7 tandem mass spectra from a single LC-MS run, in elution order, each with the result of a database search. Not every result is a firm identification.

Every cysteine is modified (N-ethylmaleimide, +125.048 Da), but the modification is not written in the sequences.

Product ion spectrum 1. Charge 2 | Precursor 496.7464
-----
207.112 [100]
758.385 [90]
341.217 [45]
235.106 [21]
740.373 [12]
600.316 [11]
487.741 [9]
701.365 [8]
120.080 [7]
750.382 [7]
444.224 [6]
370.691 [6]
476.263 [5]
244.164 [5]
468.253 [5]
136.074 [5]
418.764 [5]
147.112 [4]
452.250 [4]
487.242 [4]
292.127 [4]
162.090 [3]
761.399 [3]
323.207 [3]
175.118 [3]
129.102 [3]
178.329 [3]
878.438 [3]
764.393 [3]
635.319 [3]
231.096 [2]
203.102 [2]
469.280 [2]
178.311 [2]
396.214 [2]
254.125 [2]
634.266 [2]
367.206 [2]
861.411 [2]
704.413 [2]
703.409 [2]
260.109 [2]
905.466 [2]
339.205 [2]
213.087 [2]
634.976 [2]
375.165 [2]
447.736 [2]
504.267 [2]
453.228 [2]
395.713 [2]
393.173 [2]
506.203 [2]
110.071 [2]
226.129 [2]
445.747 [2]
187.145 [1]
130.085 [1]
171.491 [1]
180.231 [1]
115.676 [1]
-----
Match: SFGTMQPPK, probability 0.99
Observed mass: 991.478 Da
Peak labels: 147.112 y1 +K, 244.164 y2 +P, 341.217 y3 +P, 469.280 y4 +Q, 600.316 y5 +M, 701.365 y6 +T, 758.385 y7 +G, 453.228 y8^2+ +F, 235.106 b2 +SF, 292.127 b3 +G, 393.173 b4 +T, 129.102 y1-H2O, 130.085 y1-NH3, 323.207 y3-H2O, 452.250 y4-NH3, 740.373 y7-H2O, 370.691 y7-H2O^2+, 444.224 y8-H2O^2+, 375.165 b4-H2O, 506.203 b5-H2O, 634.266 b6-H2O, 207.112 a2, 487.741 p-H2O^2+, 120.080 Imm-F

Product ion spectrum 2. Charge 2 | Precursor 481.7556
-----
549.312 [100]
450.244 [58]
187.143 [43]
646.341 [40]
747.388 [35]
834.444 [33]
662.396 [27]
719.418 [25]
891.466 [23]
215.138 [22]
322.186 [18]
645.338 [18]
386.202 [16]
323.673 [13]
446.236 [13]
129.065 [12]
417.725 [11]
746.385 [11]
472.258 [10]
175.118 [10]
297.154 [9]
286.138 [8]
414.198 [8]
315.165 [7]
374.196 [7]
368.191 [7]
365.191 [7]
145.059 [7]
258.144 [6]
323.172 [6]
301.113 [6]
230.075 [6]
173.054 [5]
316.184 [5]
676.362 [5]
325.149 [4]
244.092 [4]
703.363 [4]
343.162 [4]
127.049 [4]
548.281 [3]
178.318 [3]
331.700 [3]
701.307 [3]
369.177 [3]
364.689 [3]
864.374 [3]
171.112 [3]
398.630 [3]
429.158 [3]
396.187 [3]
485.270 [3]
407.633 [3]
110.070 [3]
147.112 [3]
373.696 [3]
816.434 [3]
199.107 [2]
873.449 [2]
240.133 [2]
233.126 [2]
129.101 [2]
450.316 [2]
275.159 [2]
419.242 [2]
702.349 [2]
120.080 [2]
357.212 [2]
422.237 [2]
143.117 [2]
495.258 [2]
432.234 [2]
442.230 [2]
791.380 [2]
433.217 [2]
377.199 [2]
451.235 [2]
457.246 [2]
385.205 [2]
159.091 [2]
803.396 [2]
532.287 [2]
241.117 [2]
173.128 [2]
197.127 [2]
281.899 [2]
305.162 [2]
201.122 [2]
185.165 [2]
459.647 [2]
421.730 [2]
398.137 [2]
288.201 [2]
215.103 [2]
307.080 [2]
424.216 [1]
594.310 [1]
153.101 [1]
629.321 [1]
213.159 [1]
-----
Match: AGDGLVQFR, probability 0.99
Observed mass: 961.497 Da
Peak labels: 175.118 y1 +R, 322.186 y2 +F, 450.244 y3 +Q, 549.312 y4 +V, 275.159 y4^2+, 662.396 y5 +L, 331.700 y5^2+, 719.418 y6 +G, 834.444 y7 +D, 417.725 y7^2+, 891.466 y8 +G, 446.236 y8^2+, 129.065 b2 +AG, 244.092 b3 +D, 301.113 b4 +G, 414.198 b5 +L, 305.162 y2-NH3, 432.234 y3-H2O, 433.217 y3-NH3, 532.287 y4-NH3, 816.434 y7-H2O, 873.449 y8-H2O, 396.187 b5-H2O, 495.258 b6-H2O, 386.202 a5, 143.117 internal GL-CO, 145.059 internal GD-CO, 171.112 internal GL, 173.054 internal GD, 185.165 internal LV-CO, 213.159 internal LV, 230.075 internal GDG, 286.138 internal DGL, 343.162 internal GDGL, 385.205 internal DGLV, 120.080 Imm-F
Probably co-isolated: TLTPEMIR (2+, m/z 480.76): 215.138 b2, 288.201 y2, 316.184 b3, 419.242 y3, 548.281 y4, 645.338 y5, 746.385 y6

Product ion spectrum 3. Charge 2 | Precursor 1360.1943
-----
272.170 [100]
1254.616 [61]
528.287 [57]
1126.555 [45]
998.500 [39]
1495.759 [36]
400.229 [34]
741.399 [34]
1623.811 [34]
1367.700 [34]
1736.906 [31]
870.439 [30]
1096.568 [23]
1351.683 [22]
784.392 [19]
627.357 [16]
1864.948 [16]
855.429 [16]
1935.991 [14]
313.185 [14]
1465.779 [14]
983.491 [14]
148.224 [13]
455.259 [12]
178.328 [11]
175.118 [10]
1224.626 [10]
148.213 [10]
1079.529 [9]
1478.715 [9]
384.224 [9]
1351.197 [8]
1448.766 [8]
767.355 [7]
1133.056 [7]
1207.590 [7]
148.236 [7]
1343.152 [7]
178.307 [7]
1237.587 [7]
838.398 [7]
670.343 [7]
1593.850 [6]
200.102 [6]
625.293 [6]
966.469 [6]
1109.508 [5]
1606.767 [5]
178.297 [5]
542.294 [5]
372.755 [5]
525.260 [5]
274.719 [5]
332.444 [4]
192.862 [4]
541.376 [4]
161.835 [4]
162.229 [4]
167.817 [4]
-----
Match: AQLAASQNAQLQQLQQQENVQQPR, probability 0.99
Observed mass: 2718.374 Da
Peak labels: 175.118 y1 +R, 272.170 y2 +P, 400.229 y3 +Q, 528.287 y4 +Q, 627.357 y5 +V, 741.399 y6 +N, 870.439 y7 +E, 998.500 y8 +Q, 1126.555 y9 +Q, 1254.616 y10 +Q, 1367.700 y11 +L, 1495.759 y12 +Q, 1623.811 y13 +Q, 1736.906 y14 +L, 1864.948 y15 +Q, 1935.991 y16 +A, 1133.056 y19^2+ +SQN, 200.102 b2 +AQ, 313.185 b3 +L, 384.224 b4 +A, 455.259 b5 +A, 542.294 b6 +S, 670.343 b7 +Q, 784.392 b8 +N, 855.429 b9 +A, 983.491 b10 +Q, 1096.568 b11 +L, 1224.626 b12 +Q, 1465.779 b14 +QL, 1237.587 y10-NH3, 1478.715 y12-NH3, 525.260 b6-NH3, 838.398 b9-NH3, 966.469 b10-NH3, 1207.590 b12-NH3, 1351.197 p-H2O^2+, 1351.683 p-NH3^2+

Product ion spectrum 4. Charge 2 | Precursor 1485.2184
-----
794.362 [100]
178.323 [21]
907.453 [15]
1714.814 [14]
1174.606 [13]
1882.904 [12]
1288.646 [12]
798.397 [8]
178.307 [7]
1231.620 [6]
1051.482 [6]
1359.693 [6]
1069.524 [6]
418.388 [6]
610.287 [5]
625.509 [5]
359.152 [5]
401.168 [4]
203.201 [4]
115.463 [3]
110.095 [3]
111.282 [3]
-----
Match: IDVDAVNATTSPAPEEAGGPGLIPSSSSSSR, probability 0.90
Observed mass: 2968.422 Da
Peak labels: 610.287 y6, 794.362 y8 +PS, 907.453 y9 +I, 1174.606 y12 +PGL, 1231.620 y13 +G, 1288.646 y14 +G, 1359.693 y15 +A, 1714.814 y18 +PEE, 1882.904 y20 +PA, 798.397 b8, 1069.524 b11-H2O, 359.152 internal PSSS, 401.168 internal DVDA

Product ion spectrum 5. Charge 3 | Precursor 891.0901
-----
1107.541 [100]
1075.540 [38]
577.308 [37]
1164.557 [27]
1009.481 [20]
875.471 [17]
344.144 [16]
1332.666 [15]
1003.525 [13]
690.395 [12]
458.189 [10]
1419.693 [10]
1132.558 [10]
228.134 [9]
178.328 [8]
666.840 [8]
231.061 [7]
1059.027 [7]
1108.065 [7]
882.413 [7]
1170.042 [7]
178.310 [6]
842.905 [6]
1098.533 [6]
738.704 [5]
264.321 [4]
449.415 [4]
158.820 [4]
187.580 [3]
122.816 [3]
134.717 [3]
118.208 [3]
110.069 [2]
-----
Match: DDINPVSM[+15.9949]VHQSPTMQGQLPGFTR, probability 0.99
Observed mass: 2670.248 Da
Peak labels: 577.308 y5, 690.395 y6 +L, 875.471 y8 +GQ, 1003.525 y9 +Q, 1332.666 y12 +PTM, 666.840 y12^2+, 1419.693 y13 +S, 842.905 y15^2+ +HQ, 1009.481 y18^2+ +SM[+15.9949]V, 1059.027 y19^2+ +V, 1107.541 y20^2+ +P, 1164.557 y21^2+ +N, 231.061 b2 +DD, 344.144 b3 +I, 458.189 b4 +N, 1075.540 y20-CH4SO^2+, 1098.533 y20-H2O^2+, 1132.558 y21-CH4SO^2+, 228.134 internal IN, 110.069 Imm-H

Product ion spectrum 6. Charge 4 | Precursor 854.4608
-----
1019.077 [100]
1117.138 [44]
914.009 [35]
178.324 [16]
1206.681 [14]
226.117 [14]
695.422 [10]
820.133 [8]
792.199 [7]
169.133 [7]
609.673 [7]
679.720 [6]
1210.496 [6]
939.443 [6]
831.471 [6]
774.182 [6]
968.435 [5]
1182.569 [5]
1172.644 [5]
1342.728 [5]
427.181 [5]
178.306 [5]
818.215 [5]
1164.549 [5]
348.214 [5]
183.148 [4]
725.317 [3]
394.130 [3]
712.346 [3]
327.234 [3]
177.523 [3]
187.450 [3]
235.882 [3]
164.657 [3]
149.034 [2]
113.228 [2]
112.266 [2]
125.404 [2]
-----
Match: LTPAEEAASSPQPVPLPSSVLHPDSLVPPKPTR, probability 0.60
Observed mass: 3413.814 Da
Peak labels: 695.422 y6, 348.214 y6^2+, 1206.681 y11, 914.009 y17^2+, 609.673 y17^3+, 1019.077 y19^2+ +PL, 679.720 y19^3+, 1117.138 y21^2+ +PV, 820.133 y23^3+ +PQ, 712.346 b7, 1182.569 b12, 1172.644 y22-NH3^2+, 939.443 b10-H2O, 1164.549 b12-H2O, 226.117 internal PQ, 427.181 internal PAEE

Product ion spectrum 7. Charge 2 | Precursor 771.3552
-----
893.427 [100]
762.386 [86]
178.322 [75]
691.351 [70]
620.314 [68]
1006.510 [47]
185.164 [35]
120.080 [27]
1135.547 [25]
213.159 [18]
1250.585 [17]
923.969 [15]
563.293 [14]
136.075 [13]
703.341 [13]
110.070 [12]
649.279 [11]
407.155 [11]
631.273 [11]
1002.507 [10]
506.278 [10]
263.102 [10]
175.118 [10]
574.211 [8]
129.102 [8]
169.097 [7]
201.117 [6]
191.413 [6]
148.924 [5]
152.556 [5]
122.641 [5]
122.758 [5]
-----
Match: GSFDELMAAGGPFSR, probability 0.99
Observed mass: 1540.696 Da
Peak labels: 175.118 y1 +R, 563.293 y5, 620.314 y6 +G, 691.351 y7 +A, 762.386 y8 +A, 893.427 y9 +M, 1006.510 y10 +L, 1135.547 y11 +E, 1250.585 y12 +D, 407.155 b4, 649.279 b6 +EL, 631.273 b6-H2O, 263.102 internal FD, 120.080 Imm-F

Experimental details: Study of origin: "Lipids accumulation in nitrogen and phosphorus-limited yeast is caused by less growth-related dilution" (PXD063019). Species listed for the study: Yarrowia lipolytica and Rhodotorula toruloides. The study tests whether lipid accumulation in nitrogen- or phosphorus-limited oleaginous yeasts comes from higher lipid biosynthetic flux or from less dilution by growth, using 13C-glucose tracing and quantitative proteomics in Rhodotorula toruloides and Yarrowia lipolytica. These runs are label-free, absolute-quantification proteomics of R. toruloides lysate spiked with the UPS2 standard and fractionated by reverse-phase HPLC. Recorded for this sample: strain: IFO0880; material: cells; method: label-free data-dependent acquisition, Orbitrap Fusion Lumos. Protease for the digest: trypsin. The data were collected using HCD fragmentation.